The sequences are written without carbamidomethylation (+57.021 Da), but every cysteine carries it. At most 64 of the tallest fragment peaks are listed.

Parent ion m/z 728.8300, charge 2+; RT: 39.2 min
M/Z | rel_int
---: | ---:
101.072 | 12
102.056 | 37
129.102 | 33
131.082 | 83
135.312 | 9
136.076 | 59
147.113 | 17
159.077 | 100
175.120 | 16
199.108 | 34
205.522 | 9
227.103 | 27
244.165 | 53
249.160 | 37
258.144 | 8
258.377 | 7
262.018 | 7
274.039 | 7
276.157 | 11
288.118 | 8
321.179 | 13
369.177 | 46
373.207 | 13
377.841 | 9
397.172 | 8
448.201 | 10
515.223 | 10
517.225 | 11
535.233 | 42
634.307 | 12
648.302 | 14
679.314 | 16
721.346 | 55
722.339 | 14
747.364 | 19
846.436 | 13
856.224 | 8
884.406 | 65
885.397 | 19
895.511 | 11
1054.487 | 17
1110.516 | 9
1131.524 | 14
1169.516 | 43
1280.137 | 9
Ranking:
* SAEN[Deamidated]GIYSVSGDEK, 98%
Error: +6.1 ppm; Explained intensity: 57%; Protein: Sodium- and chloride-dependent creatine transporter 1 (SLC6A8, P48029); Organism: Homo sapiens; Neutral mass: 1455.645 Da; Stretches of unproven order: S1-A2, G5-I6, G11-D12
Peaks accounted for: y1 (147.113), y2 (276.157), y4 (448.201), y5 (535.233), y6 (634.307), y7 (721.346), y8 (884.406), y10 (1054.487), y11 (1169.516), b2 (159.077), b3 (288.118), y1-H2O (129.102), y2-H2O (258.144), y5-H2O (517.225), a2 (131.082), E immonium (102.056), Y immonium (136.076)

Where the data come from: The sample was sourced from Homo sapiens. Experimental condition: material: erythroid cells differentiated from umbilical cord blood; fraction: SCX fraction 1; method: label-free, Q Exactive. The protease here was trypsin. Fragmentation was carried out by HCD.